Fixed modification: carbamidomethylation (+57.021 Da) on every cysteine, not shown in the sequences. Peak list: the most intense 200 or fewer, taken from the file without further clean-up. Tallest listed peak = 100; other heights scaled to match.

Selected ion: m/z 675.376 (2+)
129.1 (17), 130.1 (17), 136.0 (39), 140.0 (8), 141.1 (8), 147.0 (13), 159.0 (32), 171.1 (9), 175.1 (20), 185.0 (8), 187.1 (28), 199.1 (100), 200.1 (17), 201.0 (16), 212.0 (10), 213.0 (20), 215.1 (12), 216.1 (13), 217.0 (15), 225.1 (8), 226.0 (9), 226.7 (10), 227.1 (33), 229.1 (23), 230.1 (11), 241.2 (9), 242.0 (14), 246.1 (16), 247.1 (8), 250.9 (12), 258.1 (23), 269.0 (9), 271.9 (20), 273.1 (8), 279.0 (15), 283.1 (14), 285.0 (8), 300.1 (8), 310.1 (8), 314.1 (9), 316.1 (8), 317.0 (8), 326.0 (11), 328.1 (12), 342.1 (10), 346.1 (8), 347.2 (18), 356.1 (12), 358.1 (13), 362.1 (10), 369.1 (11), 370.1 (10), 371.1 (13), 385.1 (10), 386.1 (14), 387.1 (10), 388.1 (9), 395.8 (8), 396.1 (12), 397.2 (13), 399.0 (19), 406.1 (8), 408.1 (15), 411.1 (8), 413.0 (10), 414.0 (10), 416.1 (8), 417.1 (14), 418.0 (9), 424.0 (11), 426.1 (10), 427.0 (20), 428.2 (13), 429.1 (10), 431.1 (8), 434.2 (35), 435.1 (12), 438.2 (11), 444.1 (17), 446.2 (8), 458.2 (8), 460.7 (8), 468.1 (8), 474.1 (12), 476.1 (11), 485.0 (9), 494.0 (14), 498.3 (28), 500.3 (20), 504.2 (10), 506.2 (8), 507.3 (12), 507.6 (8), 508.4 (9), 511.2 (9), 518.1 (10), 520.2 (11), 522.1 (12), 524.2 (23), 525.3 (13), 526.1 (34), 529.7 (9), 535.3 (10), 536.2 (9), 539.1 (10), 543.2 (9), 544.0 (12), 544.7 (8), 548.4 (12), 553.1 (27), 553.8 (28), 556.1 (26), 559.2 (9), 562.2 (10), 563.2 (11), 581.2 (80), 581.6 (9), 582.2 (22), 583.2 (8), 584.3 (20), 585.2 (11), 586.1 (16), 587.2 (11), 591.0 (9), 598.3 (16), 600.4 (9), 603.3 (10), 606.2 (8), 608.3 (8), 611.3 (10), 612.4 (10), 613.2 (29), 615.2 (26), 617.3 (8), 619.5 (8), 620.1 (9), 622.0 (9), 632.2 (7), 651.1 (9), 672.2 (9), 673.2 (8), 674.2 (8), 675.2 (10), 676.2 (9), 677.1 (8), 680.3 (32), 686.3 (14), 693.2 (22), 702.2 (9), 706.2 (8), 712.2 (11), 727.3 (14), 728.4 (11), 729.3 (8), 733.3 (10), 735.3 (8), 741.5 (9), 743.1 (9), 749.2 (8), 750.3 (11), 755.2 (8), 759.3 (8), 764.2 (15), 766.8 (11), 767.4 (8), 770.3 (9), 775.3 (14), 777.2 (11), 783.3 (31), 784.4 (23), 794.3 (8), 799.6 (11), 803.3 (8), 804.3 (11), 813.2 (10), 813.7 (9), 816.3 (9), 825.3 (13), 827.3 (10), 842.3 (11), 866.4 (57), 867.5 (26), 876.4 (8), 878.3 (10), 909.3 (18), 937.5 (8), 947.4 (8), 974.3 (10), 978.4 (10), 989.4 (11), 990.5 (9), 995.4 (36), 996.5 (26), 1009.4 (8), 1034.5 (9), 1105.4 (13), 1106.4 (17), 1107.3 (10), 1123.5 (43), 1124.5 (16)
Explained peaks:
ion	m/z
y1	147.0
y2	246.1
y3	347.2
y4	434.2
y5	581.2
y6	680.3
y7	866.4
y8	995.4
y9	1123.5
b2	227.1
a2	199.1
Imm-W	159.0
y4 isotope	435.1
y7 isotope	867.5
y8 isotope	996.5
y9 isotope	1124.5
Best hit: LIQEWVFSTVK (confident, 99%)
Modified residues: none
Calculated mass: 1348.7391 Da
Matched intensity: 20%
Backbone bonds with an ion: 9 of 10
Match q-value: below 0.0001
From protein: Alpha/beta hydrolase fold (Tery_2242, Q112V3)
Residues: 289-299
Taxon: Trichodesmium erythraeum
Observed mass: 1348.737 Da

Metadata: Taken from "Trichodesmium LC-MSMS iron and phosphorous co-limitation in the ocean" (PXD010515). Sample origin: Trichodesmium erythraeum IMS101. Conditions of this sample: strain: IMS101. Proteolytic enzyme: trypsin. Spectra were acquired on Orbitrap Fusion. Expect fragment mass errors of up to 0.5 m/z.